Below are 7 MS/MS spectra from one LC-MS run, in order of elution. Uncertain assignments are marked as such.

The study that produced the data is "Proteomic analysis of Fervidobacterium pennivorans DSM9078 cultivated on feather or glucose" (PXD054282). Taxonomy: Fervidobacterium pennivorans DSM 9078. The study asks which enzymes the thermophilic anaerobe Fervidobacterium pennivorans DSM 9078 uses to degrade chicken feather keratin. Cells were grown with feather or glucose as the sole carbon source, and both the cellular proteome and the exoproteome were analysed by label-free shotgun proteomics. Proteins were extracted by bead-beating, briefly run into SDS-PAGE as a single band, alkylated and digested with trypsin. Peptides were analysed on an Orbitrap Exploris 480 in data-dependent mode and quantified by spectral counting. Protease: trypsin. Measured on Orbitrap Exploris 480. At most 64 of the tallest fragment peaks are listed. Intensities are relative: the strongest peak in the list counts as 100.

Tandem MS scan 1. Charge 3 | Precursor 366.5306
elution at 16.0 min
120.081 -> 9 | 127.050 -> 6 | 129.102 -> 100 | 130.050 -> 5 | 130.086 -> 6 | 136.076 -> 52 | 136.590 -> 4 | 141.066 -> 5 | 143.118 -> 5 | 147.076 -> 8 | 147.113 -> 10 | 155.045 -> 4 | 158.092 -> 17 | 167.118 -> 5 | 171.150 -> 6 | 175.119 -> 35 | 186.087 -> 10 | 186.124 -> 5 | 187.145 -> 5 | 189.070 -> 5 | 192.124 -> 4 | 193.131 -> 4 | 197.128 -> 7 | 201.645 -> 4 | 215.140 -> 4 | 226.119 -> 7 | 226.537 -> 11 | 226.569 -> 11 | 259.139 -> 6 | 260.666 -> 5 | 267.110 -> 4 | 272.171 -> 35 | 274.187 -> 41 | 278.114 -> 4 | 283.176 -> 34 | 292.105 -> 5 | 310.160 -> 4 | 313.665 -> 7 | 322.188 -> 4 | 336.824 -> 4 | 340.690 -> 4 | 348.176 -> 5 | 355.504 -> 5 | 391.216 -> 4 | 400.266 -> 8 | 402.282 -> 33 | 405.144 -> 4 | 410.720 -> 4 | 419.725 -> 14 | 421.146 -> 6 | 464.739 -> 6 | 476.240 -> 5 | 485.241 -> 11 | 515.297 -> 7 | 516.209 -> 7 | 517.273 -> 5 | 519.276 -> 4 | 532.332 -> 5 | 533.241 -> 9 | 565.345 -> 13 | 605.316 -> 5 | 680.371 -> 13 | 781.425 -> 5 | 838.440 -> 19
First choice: KMGTDYKVR
Probability: 0.99
PTMs: none
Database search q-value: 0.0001
Precursor neutral mass: 1096.570 Da
Explained peaks: 136.076 imm Y | 158.092 y1-NH3 | 175.119 y1 | 189.070 internal-MG | 193.131 y3-NH3++ | 201.645 y3++ | 274.187 y2 | 283.176 y4++ | 340.690 y5++ | 391.216 y6++ | 402.282 y3 | 405.144 internal-MGTD | 410.720 y7-H2O++ | 419.725 y7++ | 476.240 y8-H2O++ | 485.241 y8++ | 516.209 b5-NH3 | 533.241 b5 | 565.345 y4 | 680.371 y5 | 781.425 y6 | 838.440 y7

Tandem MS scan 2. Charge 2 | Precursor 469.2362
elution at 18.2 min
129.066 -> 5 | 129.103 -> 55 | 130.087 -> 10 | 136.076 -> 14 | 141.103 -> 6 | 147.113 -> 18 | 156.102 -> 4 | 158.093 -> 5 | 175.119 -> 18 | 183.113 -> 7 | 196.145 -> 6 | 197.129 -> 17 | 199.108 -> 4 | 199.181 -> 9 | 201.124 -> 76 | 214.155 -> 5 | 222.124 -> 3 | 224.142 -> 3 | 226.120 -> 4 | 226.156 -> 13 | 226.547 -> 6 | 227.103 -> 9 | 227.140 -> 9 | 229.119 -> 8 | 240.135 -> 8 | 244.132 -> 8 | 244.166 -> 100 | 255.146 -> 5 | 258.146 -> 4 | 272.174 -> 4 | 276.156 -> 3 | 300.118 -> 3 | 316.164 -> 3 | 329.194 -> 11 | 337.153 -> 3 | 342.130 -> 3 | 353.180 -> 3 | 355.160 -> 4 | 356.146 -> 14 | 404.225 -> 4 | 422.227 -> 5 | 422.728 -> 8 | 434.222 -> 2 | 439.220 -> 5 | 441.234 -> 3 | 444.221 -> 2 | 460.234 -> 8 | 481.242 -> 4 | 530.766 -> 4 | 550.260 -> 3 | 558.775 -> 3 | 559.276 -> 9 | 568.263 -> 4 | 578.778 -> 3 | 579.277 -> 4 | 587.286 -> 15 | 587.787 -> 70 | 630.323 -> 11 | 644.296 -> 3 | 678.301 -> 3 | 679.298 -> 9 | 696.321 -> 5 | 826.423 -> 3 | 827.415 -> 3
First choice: QIQEYEK
Probability: 0.60
Not ruled out: QLQEYEK, 0.35
Precursor neutral mass: 936.458 Da
Explained peaks, taking the likeliest candidate: 129.103 y1-H2O | 130.087 y1-NH3 | 136.076 imm Y | 147.113 y1 | 214.155 a2 | 224.142 b2-H2O | 258.146 y2-H2O | 276.156 y2 | 353.180 b3-NH3 | 439.220 y3 | 460.234 parent-H2O++ | 481.242 b4-H2O | 568.263 y4 | 679.298 y5-NH3 | 696.321 y5

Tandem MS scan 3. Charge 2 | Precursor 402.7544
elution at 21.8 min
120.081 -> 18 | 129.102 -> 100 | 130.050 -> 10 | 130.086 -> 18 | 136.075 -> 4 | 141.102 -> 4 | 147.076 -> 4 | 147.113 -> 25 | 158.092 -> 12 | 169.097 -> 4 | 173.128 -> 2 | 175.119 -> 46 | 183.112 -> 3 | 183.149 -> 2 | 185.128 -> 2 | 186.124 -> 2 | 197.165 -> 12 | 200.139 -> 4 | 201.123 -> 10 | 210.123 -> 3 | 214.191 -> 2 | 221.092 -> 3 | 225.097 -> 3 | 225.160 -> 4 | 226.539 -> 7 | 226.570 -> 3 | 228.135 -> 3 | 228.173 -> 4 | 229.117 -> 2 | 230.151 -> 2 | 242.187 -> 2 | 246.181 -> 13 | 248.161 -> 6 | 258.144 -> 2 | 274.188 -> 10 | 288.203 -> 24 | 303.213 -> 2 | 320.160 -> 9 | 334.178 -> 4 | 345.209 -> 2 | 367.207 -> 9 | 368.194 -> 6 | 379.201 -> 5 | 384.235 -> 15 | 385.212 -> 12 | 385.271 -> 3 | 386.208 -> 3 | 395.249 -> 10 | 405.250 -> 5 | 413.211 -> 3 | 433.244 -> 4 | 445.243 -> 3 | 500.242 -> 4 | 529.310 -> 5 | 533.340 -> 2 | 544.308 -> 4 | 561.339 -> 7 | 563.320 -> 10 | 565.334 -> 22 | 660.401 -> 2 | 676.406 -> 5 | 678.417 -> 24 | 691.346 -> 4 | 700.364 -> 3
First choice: KIAIMTK
Probability: 0.90
PTMs: none
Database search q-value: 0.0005
Precursor neutral mass: 803.494 Da
Explained peaks: 129.102 y1-H2O | 130.086 y1-NH3 | 147.113 y1 | 214.191 a2 | 225.160 b2-NH3 | 230.151 y2-H2O | 242.187 b2 | 248.161 y2 | 379.201 y3 | 563.320 y5 | 676.406 y6

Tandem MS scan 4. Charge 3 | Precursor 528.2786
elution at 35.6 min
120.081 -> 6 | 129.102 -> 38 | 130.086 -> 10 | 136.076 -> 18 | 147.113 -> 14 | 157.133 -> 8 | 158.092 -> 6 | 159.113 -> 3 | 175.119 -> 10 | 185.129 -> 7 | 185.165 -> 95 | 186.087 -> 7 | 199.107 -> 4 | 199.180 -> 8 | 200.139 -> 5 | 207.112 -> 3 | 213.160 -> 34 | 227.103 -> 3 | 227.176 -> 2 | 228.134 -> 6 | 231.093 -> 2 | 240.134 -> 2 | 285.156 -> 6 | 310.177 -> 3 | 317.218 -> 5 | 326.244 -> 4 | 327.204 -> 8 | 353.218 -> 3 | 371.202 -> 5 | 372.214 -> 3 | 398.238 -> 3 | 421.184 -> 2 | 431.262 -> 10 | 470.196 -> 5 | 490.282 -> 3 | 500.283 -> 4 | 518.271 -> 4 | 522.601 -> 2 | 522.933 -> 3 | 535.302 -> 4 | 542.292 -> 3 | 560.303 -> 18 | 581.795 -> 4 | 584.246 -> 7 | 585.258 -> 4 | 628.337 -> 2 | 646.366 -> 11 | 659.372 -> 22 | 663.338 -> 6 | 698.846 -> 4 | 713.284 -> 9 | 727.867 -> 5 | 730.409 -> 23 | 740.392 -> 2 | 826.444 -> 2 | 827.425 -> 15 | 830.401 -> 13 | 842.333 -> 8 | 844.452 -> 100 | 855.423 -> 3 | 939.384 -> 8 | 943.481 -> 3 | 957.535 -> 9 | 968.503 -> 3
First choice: KEFDQINRELYK
Probability: 0.90
PTMs: none
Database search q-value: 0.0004
Precursor neutral mass: 1581.814 Da
Explained peaks: 120.081 imm F | 129.102 y1-H2O | 130.086 y1-NH3 | 136.076 imm Y | 147.113 y1 | 240.134 b2-H2O | 310.177 y2 | 522.601 parent-NH3+++ | 522.933 parent-NH3+++ M+1 | 628.337 b10-H2O++ | 663.338 y10++ | 727.867 y11++
Another precursor seems to contribute: VINAVENGLK/2 at m/z 528.81, with 213.160 b2 | 317.218 y3 | 327.204 b3 | 398.238 b4 | 431.262 y4 | 560.303 y5 | 659.372 y6 | 730.409 y7 | 740.392 b7 | 844.452 y8 | 957.535 y9

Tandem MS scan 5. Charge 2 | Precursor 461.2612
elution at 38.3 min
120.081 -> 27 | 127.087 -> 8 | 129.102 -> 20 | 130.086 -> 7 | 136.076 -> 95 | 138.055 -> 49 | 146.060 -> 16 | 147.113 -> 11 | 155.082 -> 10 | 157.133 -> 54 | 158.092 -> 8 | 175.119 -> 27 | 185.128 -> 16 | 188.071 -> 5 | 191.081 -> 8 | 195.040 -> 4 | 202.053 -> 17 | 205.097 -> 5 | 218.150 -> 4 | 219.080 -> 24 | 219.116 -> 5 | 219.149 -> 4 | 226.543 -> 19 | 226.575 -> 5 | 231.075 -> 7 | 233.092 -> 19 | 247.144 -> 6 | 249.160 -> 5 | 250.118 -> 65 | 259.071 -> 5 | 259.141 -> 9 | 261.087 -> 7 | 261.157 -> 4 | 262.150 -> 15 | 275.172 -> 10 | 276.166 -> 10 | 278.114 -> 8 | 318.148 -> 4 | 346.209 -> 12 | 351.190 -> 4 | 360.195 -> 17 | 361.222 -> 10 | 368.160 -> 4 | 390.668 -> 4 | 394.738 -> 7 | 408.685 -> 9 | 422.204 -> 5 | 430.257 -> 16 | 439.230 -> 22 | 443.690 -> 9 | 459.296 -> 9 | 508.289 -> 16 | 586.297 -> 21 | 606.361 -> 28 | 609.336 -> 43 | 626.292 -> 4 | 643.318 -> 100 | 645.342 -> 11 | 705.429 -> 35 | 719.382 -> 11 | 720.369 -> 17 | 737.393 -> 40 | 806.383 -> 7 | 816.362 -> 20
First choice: ALQTFVSR
Probability: 0.99
PTMs: none
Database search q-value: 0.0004
Precursor neutral mass: 920.508 Da
Explained peaks: 120.081 imm F | 157.133 a2 | 158.092 y1-NH3 | 175.119 y1 | 185.128 b2 | 262.150 y2 | 360.195 y6-H2O++ | 361.222 y3 | 508.289 y4 | 609.336 y5 | 719.382 y6-H2O | 720.369 y6-NH3 | 737.393 y6
Another precursor seems to contribute: AM(ox)VFLAGAK/2 at m/z 462.25, with 147.113 y1 | 218.150 y2 | 219.080 b2 | 275.172 y3 | 318.148 b3 | 346.209 y4 | 606.361 y6 | 705.429 y7

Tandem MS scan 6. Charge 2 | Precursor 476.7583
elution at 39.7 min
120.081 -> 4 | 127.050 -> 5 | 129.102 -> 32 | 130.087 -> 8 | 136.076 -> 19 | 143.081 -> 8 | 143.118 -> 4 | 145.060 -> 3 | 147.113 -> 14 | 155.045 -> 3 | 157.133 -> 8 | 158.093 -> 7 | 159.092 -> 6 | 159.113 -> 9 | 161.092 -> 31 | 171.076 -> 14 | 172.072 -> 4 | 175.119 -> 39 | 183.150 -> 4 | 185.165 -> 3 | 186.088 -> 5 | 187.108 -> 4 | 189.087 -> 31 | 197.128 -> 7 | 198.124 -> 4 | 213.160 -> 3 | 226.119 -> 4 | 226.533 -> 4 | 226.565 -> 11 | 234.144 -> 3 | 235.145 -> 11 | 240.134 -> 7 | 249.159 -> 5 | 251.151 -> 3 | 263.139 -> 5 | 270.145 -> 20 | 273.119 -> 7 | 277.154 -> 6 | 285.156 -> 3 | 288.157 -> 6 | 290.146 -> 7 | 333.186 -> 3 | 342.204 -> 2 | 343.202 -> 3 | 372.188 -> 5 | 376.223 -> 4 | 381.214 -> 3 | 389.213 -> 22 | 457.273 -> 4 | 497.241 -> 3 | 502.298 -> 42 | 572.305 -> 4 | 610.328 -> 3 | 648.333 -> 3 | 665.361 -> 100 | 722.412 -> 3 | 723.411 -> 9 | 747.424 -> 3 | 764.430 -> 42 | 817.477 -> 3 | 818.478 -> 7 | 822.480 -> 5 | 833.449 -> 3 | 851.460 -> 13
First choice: VPFLDFSK
Probability: 0.90
PTMs: none
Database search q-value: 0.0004
Precursor neutral mass: 951.502 Da
Explained peaks: 120.081 imm F | 129.102 y1-H2O | 130.087 y1-NH3 | 147.113 y1 | 197.128 b2 | 234.144 y2 | 381.214 y3 | 457.273 b4 | 572.305 b5

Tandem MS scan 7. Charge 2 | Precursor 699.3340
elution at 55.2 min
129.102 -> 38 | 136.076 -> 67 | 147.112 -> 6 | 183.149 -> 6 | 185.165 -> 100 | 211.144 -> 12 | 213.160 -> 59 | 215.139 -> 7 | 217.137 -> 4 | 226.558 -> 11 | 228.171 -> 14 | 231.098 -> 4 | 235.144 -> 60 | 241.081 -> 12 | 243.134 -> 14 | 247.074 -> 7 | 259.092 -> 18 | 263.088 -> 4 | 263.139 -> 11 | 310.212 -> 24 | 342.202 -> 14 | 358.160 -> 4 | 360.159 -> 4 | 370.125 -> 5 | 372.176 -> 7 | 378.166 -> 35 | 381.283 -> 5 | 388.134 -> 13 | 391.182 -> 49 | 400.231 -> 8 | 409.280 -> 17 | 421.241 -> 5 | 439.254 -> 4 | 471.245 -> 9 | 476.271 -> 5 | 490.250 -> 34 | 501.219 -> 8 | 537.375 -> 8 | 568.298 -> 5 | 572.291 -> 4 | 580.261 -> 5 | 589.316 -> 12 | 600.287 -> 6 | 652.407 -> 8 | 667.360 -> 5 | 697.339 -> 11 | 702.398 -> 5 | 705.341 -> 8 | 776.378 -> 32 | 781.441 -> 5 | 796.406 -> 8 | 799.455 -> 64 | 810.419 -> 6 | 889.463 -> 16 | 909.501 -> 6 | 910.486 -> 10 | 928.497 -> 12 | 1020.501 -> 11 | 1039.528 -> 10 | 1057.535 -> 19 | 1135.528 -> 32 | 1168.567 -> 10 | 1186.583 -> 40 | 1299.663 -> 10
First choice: YVDMIANDDTIK
Probability: 0.99
PTMs: none
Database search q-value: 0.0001
Precursor neutral mass: 1396.653 Da
Explained peaks: 129.102 y1-H2O | 136.076 imm Y | 147.112 y1 | 235.144 a2 | 263.139 b2 | 360.159 b3-H2O | 378.166 b3 | 476.271 y4 | 705.341 y6 | 776.378 y7 | 889.463 y8 | 1020.501 y9 | 1135.528 y10